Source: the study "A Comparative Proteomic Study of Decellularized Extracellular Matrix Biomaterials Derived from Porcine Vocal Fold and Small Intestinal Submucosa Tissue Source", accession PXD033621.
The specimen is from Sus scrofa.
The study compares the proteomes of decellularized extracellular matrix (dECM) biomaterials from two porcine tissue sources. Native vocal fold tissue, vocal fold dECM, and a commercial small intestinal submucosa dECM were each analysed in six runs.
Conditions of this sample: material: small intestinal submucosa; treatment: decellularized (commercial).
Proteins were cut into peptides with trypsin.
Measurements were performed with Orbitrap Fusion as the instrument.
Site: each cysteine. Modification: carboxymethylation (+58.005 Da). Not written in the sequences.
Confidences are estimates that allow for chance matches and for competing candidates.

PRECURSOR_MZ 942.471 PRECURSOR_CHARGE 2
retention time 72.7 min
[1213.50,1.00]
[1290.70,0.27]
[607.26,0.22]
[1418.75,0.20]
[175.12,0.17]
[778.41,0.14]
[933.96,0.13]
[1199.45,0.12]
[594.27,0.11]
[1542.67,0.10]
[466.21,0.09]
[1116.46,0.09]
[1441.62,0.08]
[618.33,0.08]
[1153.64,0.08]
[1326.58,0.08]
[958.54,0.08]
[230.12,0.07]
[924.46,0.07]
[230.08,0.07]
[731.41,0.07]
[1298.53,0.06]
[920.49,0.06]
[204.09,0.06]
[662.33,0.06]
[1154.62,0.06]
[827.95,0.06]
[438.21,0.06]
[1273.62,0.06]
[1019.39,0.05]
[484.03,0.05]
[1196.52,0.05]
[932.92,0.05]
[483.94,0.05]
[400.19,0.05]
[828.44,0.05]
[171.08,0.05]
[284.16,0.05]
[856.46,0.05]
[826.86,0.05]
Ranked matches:
#1 GGDVHQGFQNLLTEVNR (0.99)
PTMs: none
Annotated peaks: y1 175.12; b3 230.08; b5 466.21; b6 594.27; y5 618.33; y6 731.41; y13²⁺ 778.41; y14²⁺ 827.95; precursor-NH3²⁺ 933.96; y8 958.54; y11 1290.70; y12 1418.75